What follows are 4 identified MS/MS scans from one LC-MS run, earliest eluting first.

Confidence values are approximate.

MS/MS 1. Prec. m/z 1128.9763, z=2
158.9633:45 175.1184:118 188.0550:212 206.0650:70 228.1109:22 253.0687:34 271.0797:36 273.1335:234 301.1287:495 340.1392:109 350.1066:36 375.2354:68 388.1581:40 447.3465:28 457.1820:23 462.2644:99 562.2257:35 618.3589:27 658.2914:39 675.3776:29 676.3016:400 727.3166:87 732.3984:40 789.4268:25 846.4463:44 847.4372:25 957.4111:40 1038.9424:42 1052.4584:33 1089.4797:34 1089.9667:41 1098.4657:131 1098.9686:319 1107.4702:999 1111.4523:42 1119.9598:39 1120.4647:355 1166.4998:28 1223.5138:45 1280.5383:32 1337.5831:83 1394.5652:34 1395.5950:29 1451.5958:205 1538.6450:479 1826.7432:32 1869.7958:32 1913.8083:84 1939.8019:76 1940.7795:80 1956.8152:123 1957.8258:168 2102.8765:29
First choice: HYSSSRSGGGGGGGGC[+45.9877]GGGGGVSSLR as its M+1 isotope
Posterior probability: 0.90
Annotation: 301.13 [b(2)], 1538.65 [y(20)], 1120.46 [parent-NH3²⁺+i], 273.13 [a(2)], 1451.60 [y(19)], 175.12 [y(1)], 462.26 [y(4)], 1337.58 [y(17)], 375.24 [y(3)], 1223.51 [y(15)], 846.45 [y(10)], 732.40 [y(8)], 388.16 [b(3)], 1119.96 [parent-NH3²⁺], 562.23 [b(5)], 1394.57 [y(18)], 1052.46 [y(12)], 1280.54 [y(16)], 675.38 [y(7)], 1166.50 [y(14)], 618.36 [y(6)], 789.43 [y(9)], 457.18 [b(4)-H2O]

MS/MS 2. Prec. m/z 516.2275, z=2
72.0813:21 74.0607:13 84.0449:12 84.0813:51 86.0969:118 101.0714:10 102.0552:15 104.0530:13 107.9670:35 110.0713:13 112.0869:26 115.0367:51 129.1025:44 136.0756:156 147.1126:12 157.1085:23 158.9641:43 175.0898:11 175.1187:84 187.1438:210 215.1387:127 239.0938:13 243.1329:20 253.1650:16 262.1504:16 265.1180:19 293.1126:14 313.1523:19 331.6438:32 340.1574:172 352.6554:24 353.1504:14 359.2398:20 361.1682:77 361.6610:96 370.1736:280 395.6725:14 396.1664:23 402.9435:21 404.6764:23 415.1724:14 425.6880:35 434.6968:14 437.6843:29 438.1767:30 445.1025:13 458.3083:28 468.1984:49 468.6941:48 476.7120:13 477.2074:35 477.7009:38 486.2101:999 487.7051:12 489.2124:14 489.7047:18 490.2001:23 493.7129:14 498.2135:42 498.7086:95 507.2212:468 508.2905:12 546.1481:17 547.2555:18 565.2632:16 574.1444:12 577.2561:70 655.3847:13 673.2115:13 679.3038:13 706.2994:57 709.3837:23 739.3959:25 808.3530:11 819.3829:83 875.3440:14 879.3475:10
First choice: YENEVALR and a calcium ion in place of two protons (+37.947 Da), position not fixed by the fragments
Posterior probability: 0.90
Annotation: 507.22 [parent-H2O²⁺], 370.17 [y(6)²⁺], 136.08 [immonium Y], 86.10 [immonium L/I], 361.66 [y(6)-NH3²⁺], 175.12 [y(1)], 361.17 [y(6)-H2O²⁺], 425.69 [y(7)-H2O²⁺], 458.31 [y(4)], 112.09 [immonium R-NH3], 157.11 [y(1)-H2O], 72.08 [immonium V], 359.24 [y(3)], 313.15 [y(5)²⁺], 265.12 [a(2)], 546.15 [a(4)], 102.06 [immonium E], 293.11 [b(2)], 434.70 [y(7)²⁺], 673.21 [b(5)], 84.04 [immonium E-H2O], 574.14 [b(4)]

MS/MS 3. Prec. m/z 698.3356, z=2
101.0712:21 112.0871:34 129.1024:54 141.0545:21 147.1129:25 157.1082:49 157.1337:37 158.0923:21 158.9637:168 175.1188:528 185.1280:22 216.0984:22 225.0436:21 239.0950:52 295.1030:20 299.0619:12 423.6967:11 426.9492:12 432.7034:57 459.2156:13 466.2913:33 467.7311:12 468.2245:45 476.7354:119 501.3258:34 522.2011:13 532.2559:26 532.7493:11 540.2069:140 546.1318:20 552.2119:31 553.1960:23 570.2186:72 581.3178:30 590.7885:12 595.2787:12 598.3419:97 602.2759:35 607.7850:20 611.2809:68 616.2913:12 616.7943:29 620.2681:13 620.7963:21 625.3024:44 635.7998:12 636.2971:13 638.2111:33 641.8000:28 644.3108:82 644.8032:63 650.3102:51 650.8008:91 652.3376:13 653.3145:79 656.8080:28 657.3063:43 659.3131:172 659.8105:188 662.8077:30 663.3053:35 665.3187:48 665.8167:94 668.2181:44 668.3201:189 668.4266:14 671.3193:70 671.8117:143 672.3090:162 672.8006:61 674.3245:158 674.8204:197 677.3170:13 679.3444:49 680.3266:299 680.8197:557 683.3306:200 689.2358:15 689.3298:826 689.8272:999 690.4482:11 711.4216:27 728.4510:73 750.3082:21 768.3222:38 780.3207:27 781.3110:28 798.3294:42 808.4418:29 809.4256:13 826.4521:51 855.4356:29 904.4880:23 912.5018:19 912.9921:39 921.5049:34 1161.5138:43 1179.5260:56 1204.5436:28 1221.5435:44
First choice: QSVEADINGLRR + a calcium ion in place of two protons (+37.947 Da) (site open)
Posterior probability: 0.90
Annotation: 689.83 [parent-NH3²⁺], 689.33 [parent-H2O²⁺], 175.12 [y(1)], 598.34 [y(5)-NH3], 728.45 [y(6)], 611.28 [b(11)²⁺], 826.45 [y(7)-NH3], 157.11 [y(1)-H2O], 668.22 [b(6)], 1221.54 [b(11)], 625.30 [y(11)-H2O²⁺], 602.28 [b(11)-H2O²⁺], 112.09 [immonium R-NH3], 501.33 [y(4)], 781.31 [b(7)], 1204.54 [b(11)-NH3], 711.42 [y(6)-NH3], 532.26 [y(9)-H2O²⁺], 553.20 [b(5)], 216.10 [b(2)], 101.07 [a(1)], 158.09 [y(1)-NH3], 590.79 [y(10)²⁺], 532.75 [y(9)-NH3²⁺]

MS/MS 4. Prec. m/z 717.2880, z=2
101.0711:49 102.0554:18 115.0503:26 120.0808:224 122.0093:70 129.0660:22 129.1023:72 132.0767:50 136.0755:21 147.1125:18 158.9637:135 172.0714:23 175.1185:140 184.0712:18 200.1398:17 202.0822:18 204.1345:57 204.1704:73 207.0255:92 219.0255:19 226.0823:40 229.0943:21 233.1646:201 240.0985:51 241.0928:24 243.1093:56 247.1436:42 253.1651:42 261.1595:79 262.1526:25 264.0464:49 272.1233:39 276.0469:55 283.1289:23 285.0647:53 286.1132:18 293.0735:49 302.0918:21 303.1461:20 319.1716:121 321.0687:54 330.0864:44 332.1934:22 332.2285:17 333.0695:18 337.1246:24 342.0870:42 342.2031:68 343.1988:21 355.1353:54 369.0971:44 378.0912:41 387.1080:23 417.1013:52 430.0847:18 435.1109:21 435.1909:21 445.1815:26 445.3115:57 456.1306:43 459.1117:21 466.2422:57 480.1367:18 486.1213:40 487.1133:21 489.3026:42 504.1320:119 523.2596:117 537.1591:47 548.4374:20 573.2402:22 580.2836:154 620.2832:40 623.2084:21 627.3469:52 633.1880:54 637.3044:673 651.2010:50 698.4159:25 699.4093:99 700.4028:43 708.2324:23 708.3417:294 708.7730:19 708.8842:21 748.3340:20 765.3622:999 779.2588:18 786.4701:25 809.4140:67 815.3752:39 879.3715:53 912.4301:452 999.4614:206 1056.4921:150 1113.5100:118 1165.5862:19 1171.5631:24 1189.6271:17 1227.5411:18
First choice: C[+45.9877]GGGGGSFGAGGGFGSR
Posterior probability: 0.90
Annotation: 765.36 [y(9)], 637.30 [y(7)], 912.43 [y(10)], 708.34 [y(8)], 120.08 [immonium F], 999.46 [y(11)], 580.28 [y(6)], 1056.49 [y(12)], 175.12 [y(1)], 319.17 [y(3)], 504.13 [b(7)-H2O], 1113.51 [y(13)], 523.26 [y(5)], 207.03 [b(2)], 122.01 [a(1)], 466.24 [y(4)], 243.11 [int GAGG], 321.07 [b(4)], 417.10 [b(6)-H2O], 651.20 [b(8)-H2O], 264.05 [b(3)], 101.07 [int GA-CO], 293.07 [a(4)], 378.09 [b(5)], 620.28 [y(7)-NH3], 115.05 [int GG], 262.15 [y(2)], 172.07 [int GGG], 129.07 [int GA], 229.09 [int GGGG], 435.11 [b(6)], 748.33 [y(9)-NH3], 708.77 [parent-NH3²⁺], 1227.54 [y(15)], 184.07 [int GGS-H2O], 202.08 [int GGS], 779.26 [b(10)-H2O]

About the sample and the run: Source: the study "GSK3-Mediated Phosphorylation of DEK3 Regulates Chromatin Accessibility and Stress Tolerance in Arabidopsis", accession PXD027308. Origin (species): Arabidopsis thaliana. Conditions of this sample: material: seedling nuclei; time: 10 days old; treatment: GFP immunoprecipitation; extract: anti-GFP pull-down of cross-linked nuclear extract. The digest was prepared with trypsin. Acquisition details: instrument Q Exactive, fragmentation HCD.